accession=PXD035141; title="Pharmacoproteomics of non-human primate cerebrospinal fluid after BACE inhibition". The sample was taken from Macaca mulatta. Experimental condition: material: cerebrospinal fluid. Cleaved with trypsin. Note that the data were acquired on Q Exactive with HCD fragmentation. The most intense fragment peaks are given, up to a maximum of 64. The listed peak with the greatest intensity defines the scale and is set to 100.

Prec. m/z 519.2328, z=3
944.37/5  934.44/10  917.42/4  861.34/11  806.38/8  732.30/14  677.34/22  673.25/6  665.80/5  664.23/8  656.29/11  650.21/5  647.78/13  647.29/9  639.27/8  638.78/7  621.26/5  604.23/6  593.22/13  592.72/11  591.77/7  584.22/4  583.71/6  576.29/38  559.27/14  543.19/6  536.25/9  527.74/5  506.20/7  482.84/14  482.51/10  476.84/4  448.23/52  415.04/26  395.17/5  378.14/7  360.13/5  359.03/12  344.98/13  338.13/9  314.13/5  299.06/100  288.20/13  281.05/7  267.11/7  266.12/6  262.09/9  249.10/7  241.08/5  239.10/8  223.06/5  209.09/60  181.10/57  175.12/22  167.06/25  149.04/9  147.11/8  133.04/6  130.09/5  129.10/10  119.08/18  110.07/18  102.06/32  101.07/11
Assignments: y1 +R (175.12), y2 +I (288.20), y3 +C[Carbamidomethyl] (448.23), y4 +Q (576.29), y5 +T (677.34), y6 +E (806.38), y7 +Q (934.44), y8^2 +H (536.25), y4-NH3 (559.27), y7-NH3 (917.42), y8-NH3^2 (527.74), y9-H2O^2 (591.77), y10-H2O^2 (656.29), b2-H2O (209.09), b3-H2O (338.13), b5-H2O (604.23), b6-H2O (732.30), b7-H2O (861.34), a1 (102.06), internal-EH-H2O (249.10), internal-HQ (266.12), internal-EH (267.11), internal-EHQ (395.17), internal-PEEHQ (621.26), Q immonium (101.07), H immonium (110.07), C(cam) immonium (133.04)
Best candidate: EPEEHQETQC[Carbamidomethyl]IR
Match probability: 0.99
Runners-up: -
Error: +2.1 ppm | Explained intensity: 46% | Cleavages seen: 8 of 11 | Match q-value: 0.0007 | Neutral mass: 1554.677 Da | Order not fixed by the main ion series: E1-E4